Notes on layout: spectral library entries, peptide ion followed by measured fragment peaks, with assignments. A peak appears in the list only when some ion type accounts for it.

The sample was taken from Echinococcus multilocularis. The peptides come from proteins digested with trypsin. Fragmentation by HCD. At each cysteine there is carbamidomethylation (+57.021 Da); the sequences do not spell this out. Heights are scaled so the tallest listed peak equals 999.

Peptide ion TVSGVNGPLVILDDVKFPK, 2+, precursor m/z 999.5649
#1 m/z:147.113; intensity:193; ion:y1
#2 m/z:173.129; intensity:706; ion:a2
#3 m/z:201.123; intensity:999; ion:b2
#4 m/z:226.156; intensity:140; ion:y2-18
#5 m/z:244.130; intensity:148; ion:VSG internal
#6 m/z:244.165; intensity:575; ion:y2
#7 m/z:327.166; intensity:474; ion:b4-18
#8 m/z:345.179; intensity:221; ion:b4
#9 m/z:358.172; intensity:142; ion:SGVN internal
#10 m/z:391.234; intensity:358; ion:y3
#11 m/z:426.236; intensity:192; ion:b5-18
#12 m/z:443.214; intensity:133; ion:LDDV internal
#13 m/z:519.332; intensity:151; ion:y4
#14 m/z:618.397; intensity:176; ion:y5
#15 m/z:733.424; intensity:148; ion:y6
#16 m/z:848.450; intensity:185; ion:y7
#17 m/z:961.537; intensity:321; ion:y8
#18 m/z:1074.619; intensity:598; ion:y9
#19 m/z:1173.686; intensity:211; ion:y10
#20 m/z:1383.824; intensity:240; ion:y12
#21 m/z:1440.851; intensity:249; ion:y13
#22 m/z:1554.888; intensity:210; ion:y14
Match confidence: firm

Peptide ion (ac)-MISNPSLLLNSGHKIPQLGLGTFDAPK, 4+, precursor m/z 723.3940
#1 m/z:200.139; intensity:155; ion:LN-28 internal
#2 m/z:201.124; intensity:223; ion:IS internal
#3 m/z:202.083; intensity:189; ion:SN internal
#4 m/z:212.103; intensity:95; ion:NP internal
#5 m/z:226.118; intensity:333; ion:PQ internal
#6 m/z:226.155; intensity:121; ion:y2-18
#7 m/z:228.135; intensity:130; ion:LN internal
#8 m/z:244.166; intensity:546; ion:y2
#9 m/z:287.142; intensity:524; ion:b2
#10 m/z:298.176; intensity:255; ion:y3-17
#11 m/z:315.202; intensity:340; ion:y3
#12 m/z:339.205; intensity:130; ion:IPQ internal
#13 m/z:356.163; intensity:169; ion:b3-18
#14 m/z:374.172; intensity:102; ion:b3
#15 m/z:411.262; intensity:168; ion:PSLL internal
#16 m/z:430.231; intensity:81; ion:y4
#17 m/z:577.302; intensity:161; ion:y5
#18 m/z:622.339; intensity:350; ion:y12(2+)
#19 m/z:678.346; intensity:82; ion:y6
#20 m/z:735.369; intensity:414; ion:y7
#21 m/z:801.785; intensity:176; ion:y23(3+)
#22 m/z:848.452; intensity:170; ion:y8
#23 m/z:905.475; intensity:555; ion:y9
#24 m/z:915.486; intensity:145; ion:b26(3+)
#25 m/z:940.503; intensity:174; ion:y18(2+)
#26 m/z:997.050; intensity:218; ion:y19(2+)
#27 m/z:1018.558; intensity:307; ion:y10
#28 m/z:1053.599; intensity:213; ion:y20(2+)
#29 m/z:1153.650; intensity:118; ion:y22(2+)
#30 m/z:1202.174; intensity:163; ion:y23(2+)
#31 m/z:1225.651; intensity:73; ion:y12-18
#32 m/z:1243.669; intensity:999; ion:y12
Match confidence: firm